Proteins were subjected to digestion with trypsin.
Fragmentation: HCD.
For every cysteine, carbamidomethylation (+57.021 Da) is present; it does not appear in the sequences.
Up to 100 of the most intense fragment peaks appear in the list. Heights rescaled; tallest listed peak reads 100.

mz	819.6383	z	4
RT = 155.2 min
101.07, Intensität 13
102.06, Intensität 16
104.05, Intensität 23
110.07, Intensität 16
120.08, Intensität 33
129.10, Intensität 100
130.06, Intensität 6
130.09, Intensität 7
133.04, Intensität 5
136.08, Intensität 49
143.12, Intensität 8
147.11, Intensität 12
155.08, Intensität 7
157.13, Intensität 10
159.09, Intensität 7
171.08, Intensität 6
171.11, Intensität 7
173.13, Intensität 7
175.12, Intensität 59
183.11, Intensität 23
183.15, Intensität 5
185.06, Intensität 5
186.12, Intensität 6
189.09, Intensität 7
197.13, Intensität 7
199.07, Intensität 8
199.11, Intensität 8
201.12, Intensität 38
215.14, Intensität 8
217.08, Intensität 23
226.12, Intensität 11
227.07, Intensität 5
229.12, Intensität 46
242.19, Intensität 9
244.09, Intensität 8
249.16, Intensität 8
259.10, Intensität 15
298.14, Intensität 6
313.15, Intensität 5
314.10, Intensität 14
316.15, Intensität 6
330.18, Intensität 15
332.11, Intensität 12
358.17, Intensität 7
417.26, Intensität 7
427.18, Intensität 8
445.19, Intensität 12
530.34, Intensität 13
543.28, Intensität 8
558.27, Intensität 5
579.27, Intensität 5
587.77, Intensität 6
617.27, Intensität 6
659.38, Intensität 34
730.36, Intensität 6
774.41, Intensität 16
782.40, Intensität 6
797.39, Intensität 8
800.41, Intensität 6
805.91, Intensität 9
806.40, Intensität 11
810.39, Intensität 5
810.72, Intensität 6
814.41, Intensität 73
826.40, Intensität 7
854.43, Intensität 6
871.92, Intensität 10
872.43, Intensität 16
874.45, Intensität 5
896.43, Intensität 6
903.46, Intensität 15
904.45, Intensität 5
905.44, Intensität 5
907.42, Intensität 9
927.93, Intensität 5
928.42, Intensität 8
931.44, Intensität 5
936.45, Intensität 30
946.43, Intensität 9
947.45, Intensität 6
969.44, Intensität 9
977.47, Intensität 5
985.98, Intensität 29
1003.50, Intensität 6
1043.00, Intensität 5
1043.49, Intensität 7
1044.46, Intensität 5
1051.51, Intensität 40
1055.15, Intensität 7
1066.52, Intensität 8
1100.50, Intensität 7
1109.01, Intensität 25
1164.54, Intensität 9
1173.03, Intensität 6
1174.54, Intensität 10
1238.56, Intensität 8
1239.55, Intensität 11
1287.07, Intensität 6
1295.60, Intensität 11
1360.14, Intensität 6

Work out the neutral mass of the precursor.
Evaluating 4 × (m/z − 1.00728) gives 3274.524 Da.

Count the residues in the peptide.
Number of residues: 26.

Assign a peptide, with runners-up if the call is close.
- LDSELKNMQDMVEDYRNKYEDEINKR (99%)

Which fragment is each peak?
101.07 is imm Q | 102.06 is imm E | 104.05 is imm M | 136.08 is imm Y | 175.12 is y1 | 189.09 is internal-SE-CO | 199.07 is internal-SE-H2O | 201.12 is a2 | 217.08 is internal-SE | 229.12 is b2 | 242.19 is internal-LK | 244.09 is internal-QD | 298.14 is b3-H2O | 314.10 is internal-DSE-H2O | 316.15 is b3 | 332.11 is internal-DSE | 417.26 is y3 | 427.18 is b4-H2O | 445.19 is b4 | 530.34 is y4 | 543.28 is y12+++ | 558.27 is b5 | 579.27 is b10-NH3++ | 587.77 is b10++ | 659.38 is y5 | 774.41 is y6 | 782.40 is b7-H2O | 800.41 is b7 | 805.91 is y12-NH3++ | 814.41 is y12++ | 871.92 is y13++ | 872.43 is y13++ isotope | 903.46 is y7 | 927.93 is y14-NH3++ | 928.42 is y14-NH3++ isotope | 931.44 is b8 | 936.45 is y14++ | 977.47 is y15-NH3++ | 985.98 is y15++ | 1043.00 is y16-NH3++ | 1051.51 is y16++ | 1066.52 is y8 | 1100.50 is y17-NH3++ | 1109.01 is y17++ | 1164.54 is y18-NH3++ | 1173.03 is y18++ | 1174.54 is b10 | 1238.56 is y19++ | 1287.07 is y20-NH3++ | 1295.60 is y20++

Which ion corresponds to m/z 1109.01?
The peak at m/z 1109.01 is assigned to y17++, which represents the last 17 residues (DMVEDYRNKYEDEINKR), charge 2+.

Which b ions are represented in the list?
b2, b3, b4, b5, b7, b8 and b10.